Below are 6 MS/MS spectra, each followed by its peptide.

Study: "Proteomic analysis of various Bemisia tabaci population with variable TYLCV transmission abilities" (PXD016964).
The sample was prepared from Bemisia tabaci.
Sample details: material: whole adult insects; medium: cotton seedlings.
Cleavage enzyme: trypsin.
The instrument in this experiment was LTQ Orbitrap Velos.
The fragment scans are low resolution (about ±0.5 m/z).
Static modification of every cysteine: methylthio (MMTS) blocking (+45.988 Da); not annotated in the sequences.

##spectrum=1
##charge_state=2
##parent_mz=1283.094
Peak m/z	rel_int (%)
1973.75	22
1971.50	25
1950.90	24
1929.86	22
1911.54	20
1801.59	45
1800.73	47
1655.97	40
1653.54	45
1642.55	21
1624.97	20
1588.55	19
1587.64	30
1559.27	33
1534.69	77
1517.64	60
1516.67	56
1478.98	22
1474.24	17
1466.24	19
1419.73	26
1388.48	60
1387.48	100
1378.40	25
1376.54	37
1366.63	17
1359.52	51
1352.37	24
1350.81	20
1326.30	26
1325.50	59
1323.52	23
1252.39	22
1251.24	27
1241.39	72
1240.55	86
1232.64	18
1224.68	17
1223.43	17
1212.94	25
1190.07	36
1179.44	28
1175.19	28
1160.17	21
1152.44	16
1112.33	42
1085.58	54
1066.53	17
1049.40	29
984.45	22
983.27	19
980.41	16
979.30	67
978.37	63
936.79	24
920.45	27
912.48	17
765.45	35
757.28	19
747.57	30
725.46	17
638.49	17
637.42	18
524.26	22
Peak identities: y(4) at 524.26; y(5) at 637.42; y(6) at 765.45; y(7) at 912.48; b(8) at 978.37; b(9) at 1049.40; y(9) at 1112.33; y(19)-H2O²⁺ at 1160.17; y(20)²⁺ at 1212.94; y(10)-NH3 at 1223.43; y(10) at 1240.55; y(10) M+1 at 1241.39; b(11) at 1325.50; y(11) at 1387.48; y(11) M+1 at 1388.48; y(12) at 1516.67; y(12) M+1 at 1517.64; y(13) at 1587.64; y(13) M+1 at 1588.55; b(14) at 1653.54; b(15) at 1800.73; b(15) M+1 at 1801.59
Peptide: (ac)-VSYTEDQLAEFQEAFQLFDSR, 99%
Bond coverage: 10 of 20
Residues the ladder does not order: S2-L8, E13-A14, F18-R21

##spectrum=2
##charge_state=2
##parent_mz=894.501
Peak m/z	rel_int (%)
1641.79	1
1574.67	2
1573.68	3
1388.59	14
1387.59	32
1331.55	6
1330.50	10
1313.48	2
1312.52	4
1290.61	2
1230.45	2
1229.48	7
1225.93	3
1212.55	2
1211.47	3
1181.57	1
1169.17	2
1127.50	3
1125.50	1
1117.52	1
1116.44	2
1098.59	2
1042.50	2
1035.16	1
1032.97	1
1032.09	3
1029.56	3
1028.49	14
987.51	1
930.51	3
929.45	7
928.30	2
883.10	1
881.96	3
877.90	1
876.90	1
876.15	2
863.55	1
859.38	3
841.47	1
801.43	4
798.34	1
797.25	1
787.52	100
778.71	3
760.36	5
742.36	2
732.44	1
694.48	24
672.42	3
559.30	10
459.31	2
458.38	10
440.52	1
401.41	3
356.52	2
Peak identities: y(4) at 458.38; y(4) M+1 at 459.31; y(5) at 559.30; y(6) at 672.42; y(12)²⁺ at 694.48; b(6) at 760.36; y(13)²⁺ at 787.52; y(7) at 801.43; b(7) at 859.38; y(8) at 929.45; y(8) M+1 at 930.51; y(9) at 1028.49; y(9) M+1 at 1029.56; y(10) at 1127.50; b(10)-H2O at 1211.47; b(10) at 1229.48; b(10) M+1 at 1230.45; b(11)-H2O at 1312.52; b(11) at 1330.50; b(11) M+1 at 1331.55; y(12) at 1387.59; y(12) M+1 at 1388.59; y(13) at 1573.68; y(13) M+1 at 1574.67
Peptide: TIWPYVVQEITPTLK, 99%
Bond coverage: 9 of 14
Residues the ladder does not order: T1-I2, P4-Y5, P12-K15

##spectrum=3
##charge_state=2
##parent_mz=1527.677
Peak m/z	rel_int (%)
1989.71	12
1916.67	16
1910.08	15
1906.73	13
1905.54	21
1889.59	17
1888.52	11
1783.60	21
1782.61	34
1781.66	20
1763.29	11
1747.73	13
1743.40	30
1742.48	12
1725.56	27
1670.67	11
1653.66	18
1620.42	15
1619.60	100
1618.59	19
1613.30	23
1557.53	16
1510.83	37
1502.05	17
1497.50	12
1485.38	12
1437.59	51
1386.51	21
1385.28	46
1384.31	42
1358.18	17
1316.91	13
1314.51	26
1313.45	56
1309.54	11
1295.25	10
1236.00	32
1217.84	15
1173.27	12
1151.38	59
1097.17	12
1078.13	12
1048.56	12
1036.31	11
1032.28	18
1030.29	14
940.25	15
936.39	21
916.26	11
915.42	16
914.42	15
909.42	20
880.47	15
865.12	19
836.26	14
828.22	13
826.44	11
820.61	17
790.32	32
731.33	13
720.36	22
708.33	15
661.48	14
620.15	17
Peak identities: y(6) at 620.15; y(9) at 936.39; b(10)-H2O at 1030.29; y(22)²⁺ at 1236.00; y(12) at 1313.45; y(12) M+1 at 1314.51; y(13) at 1384.31; y(15) at 1618.59; b(15)-NH3 at 1653.66; b(15) at 1670.67; y(16) at 1781.66
Peptide: AAVVDEYDANPQYSFAYDVNDSLTGDSK, 90%
Bond coverage: 7 of 27
Residues the ladder does not order: A1-E6, Y7-Q12, S14-F15, Y17-V19, N20-S22, L23-K28

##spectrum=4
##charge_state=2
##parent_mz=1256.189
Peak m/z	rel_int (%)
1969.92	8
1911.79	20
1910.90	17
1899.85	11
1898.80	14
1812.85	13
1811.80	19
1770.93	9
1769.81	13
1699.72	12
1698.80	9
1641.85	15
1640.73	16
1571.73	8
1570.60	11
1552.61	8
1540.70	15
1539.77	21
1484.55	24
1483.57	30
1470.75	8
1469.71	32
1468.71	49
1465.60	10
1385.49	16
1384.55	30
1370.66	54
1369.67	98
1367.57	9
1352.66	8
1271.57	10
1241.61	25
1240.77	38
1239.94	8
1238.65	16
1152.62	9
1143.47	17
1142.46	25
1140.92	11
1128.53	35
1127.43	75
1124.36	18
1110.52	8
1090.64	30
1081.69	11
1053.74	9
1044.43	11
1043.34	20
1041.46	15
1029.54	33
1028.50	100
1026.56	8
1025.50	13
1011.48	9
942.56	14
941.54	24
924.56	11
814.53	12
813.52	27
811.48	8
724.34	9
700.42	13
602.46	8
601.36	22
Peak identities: y(5) at 601.36; y(5) M+1 at 602.46; y(6) at 700.42; b(7)-H2O at 724.34; y(7) at 813.52; y(7) M+1 at 814.53; y(8) at 941.54; y(8) M+1 at 942.56; y(9)-NH3 at 1011.48; b(10)-H2O at 1025.50; b(10)-H2O M+1 at 1026.56; y(9) at 1028.50; y(9) M+1 at 1029.54; b(10) at 1043.34; b(10) M+1 at 1044.43; y(20)²⁺ at 1090.64; y(10)-NH3 at 1110.52; b(11)-H2O at 1124.36; y(10) at 1127.43; y(10) M+1 at 1128.53; y(21)²⁺ at 1140.92; b(11) at 1142.46; b(11) M+1 at 1143.47; y(11) at 1240.77; y(11) M+1 at 1241.61; b(12) at 1271.57; y(12)-NH3 at 1352.66; y(12) at 1369.67; y(12) M+1 at 1370.66; b(13) at 1384.55; b(13) M+1 at 1385.49; b(14)-H2O at 1465.60; y(13) at 1468.71; y(13) M+1 at 1469.71; b(14) at 1483.57; b(14) M+1 at 1484.55; y(14) at 1539.77; y(14) M+1 at 1540.70; b(15)-H2O at 1552.61; b(15) at 1570.60; b(15) M+1 at 1571.73; y(15) at 1640.73; y(15) M+1 at 1641.85; b(16) at 1698.80; b(16) M+1 at 1699.72; y(16) at 1769.81; y(16) M+1 at 1770.93; b(17) at 1811.80; b(17) M+1 at 1812.85; y(17) at 1898.80; y(17) M+1 at 1899.85; b(18) at 1910.90; b(18) M+1 at 1911.79; y(18) at 1969.92
Peptide: MVTPIAEETAVEIVSQIVNNILK, 99%
Bond coverage: 16 of 22
Residues the ladder does not order: M1-V2, P4-I5, N19-K23

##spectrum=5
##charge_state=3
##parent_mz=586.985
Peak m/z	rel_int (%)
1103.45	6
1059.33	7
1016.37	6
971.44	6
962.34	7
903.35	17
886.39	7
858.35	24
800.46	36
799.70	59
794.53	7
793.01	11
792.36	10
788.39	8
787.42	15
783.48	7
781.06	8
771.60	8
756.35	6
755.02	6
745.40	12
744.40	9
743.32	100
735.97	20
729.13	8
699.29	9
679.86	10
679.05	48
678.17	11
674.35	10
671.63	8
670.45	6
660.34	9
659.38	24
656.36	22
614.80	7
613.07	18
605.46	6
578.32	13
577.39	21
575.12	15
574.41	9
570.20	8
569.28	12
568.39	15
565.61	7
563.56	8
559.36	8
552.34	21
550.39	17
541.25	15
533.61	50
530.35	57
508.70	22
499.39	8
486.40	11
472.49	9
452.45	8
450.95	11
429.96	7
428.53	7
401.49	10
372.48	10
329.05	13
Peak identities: b(8)²⁺ at 452.45; b(9)²⁺ at 508.70; b(5) at 541.25; b(10)²⁺ at 552.34; y(5) or y(10)²⁺ at 559.36; y(6) at 656.36; y(12)²⁺ at 674.35; y(7) at 743.32; y(7) M+1 at 744.40; b(7) at 756.35; y(14)²⁺ at 781.06; b(15)²⁺ at 793.01; b(8)-NH3 at 886.39; b(8) at 903.35; b(9) at 1016.37; b(10) at 1103.45
Peptide: VVNVETNFISPDGIVR, 99%
Bond coverage: 8 of 15
Residues the ladder does not order: N3-V4, T6-N7, P11-V15

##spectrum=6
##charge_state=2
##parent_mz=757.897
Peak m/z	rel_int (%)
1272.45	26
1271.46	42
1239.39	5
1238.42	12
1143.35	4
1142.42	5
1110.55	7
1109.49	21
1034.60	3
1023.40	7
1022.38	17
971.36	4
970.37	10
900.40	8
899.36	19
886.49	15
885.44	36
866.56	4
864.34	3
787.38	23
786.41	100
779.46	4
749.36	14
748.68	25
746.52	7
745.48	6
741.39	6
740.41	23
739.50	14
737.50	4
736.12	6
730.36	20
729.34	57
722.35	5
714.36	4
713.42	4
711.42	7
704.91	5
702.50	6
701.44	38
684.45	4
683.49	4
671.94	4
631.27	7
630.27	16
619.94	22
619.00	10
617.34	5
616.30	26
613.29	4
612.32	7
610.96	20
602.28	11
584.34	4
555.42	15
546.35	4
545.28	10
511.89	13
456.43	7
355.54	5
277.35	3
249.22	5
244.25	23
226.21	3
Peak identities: y(2) at 244.25; a(2) at 249.22; y(10)²⁺ at 511.89; y(5) at 545.28; y(5) M+1 at 546.35; y(11)²⁺ at 555.42; a(5) at 602.28; y(12)-H2O²⁺ at 610.96; b(5)-H2O at 612.32; b(5)-H2O M+1 at 613.29; y(6) at 616.30; y(6) M+1 at 617.34; y(12)²⁺ at 619.94; b(5) at 630.27; b(5) M+1 at 631.27; y(13)²⁺ at 701.44; y(7) or b(6) at 729.34; parent-H2O²⁺ at 748.68; y(8) at 786.41; y(8) M+1 at 787.38; y(9) at 885.44; y(9) M+1 at 886.49; b(8) at 899.36; b(8) M+1 at 900.40; b(9) at 970.37; b(9) M+1 at 971.36; y(10) at 1022.38; y(10) M+1 at 1023.40; y(11) at 1109.49; y(11) M+1 at 1110.55; b(11) at 1142.42; b(11) M+1 at 1143.35; b(12) at 1271.46; b(12) M+1 at 1272.45
Peptide: IYESHVGIATAEPK, 99%
Bond coverage: 10 of 13
Residues the ladder does not order: G7-I8, T10-A11, P13-K14